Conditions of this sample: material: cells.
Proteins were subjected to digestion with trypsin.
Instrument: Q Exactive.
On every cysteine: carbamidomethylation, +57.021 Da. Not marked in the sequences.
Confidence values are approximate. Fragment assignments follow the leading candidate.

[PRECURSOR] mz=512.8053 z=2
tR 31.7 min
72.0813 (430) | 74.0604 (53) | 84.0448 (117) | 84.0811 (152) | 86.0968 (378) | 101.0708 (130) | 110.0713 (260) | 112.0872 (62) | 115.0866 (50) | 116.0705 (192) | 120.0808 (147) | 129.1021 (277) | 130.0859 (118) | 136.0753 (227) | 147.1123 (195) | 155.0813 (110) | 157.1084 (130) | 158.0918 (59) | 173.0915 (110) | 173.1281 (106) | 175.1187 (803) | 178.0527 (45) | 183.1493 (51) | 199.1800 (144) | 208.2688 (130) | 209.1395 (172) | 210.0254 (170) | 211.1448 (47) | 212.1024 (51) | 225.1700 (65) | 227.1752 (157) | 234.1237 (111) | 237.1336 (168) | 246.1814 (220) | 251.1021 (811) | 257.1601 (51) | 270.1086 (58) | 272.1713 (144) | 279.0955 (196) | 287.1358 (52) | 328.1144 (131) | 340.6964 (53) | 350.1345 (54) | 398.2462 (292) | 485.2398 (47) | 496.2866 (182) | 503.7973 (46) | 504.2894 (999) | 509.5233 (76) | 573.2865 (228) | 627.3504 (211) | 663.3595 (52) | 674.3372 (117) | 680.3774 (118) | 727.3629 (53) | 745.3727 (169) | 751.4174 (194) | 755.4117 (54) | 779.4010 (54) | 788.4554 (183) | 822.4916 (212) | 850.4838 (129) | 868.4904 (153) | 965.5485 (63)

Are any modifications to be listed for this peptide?
No reportable modification.

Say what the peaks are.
{"72.0813": "immonium V", "84.0448": "immonium Q-NH3", "86.0968": "immonium L/I", "101.0708": "immonium Q", "112.0872": "immonium R-NH3", "157.1084": "y1-H2O", "158.0918": "y1-NH3", "175.1187": "y1", "257.1601": "y2-NH3", "340.6964": "b6 2+", "398.2462": "b3", "503.7973": "precursor-H2O 2+", "504.2894": "precursor-NH3 2+", "627.3504": "y6", "663.3595": "b6-NH3", "680.3774": "b6", "751.4174": "b7", "755.4117": "y7", "822.4916": "a8", "850.4838": "b8", "868.4904": "y8"}

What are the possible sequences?
RLQPGQAVR (secure, 99%)

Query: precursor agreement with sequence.
+2.2 ppm, based on a calculated m/z of 512.8042.

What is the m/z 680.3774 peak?
The peak at m/z 680.3774 is the ion b6, which here means the first 6 residues (RLQPGQ), charge 1+.

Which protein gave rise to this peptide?
Molybdopterin molybdenumtransferase (RAM_42680, A0A9R0P629), residues 104 to 112.